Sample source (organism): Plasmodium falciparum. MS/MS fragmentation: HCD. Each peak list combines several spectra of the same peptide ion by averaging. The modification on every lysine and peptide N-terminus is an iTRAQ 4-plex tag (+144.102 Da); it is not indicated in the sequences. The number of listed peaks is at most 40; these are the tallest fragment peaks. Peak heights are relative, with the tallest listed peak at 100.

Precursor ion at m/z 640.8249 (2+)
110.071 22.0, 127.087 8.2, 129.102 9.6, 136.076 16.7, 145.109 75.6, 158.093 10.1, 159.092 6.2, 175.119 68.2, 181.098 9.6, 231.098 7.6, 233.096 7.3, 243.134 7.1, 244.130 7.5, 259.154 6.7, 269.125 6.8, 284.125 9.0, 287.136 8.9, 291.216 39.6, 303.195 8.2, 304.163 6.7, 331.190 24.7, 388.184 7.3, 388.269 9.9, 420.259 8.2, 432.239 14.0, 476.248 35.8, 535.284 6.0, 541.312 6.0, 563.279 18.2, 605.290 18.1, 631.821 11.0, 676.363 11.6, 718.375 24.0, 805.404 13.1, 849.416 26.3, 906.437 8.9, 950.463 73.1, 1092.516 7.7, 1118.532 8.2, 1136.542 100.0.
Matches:
#1 WTMLEATER	firm, 99%
Molecular formula: C53[13C]3H89N14[15N]O17S; Explained intensity: 63%
Matched peaks: 145.11 = cleaved tag | 950.46 = y8 | 175.12 = y1 | 476.25 = y4 | 849.42 = y7 | 331.19 = b1 | 718.38 = y6 | 563.28 = b3 | 605.29 = y5 | 432.24 = b2 | 805.40 = b5 | 676.36 = b4 | 631.82 = precursor-H2O^2 | 158.09 = y1-NH3 | 287.14 = y2-NH3 | 303.20 = a1 | 231.10 = int(TE) | 233.10 = int(TM) | 388.18 = y3-NH3 | 243.13 = int(LE) | 304.16 = y2 | 159.09 = Imm-W | 535.28 = a3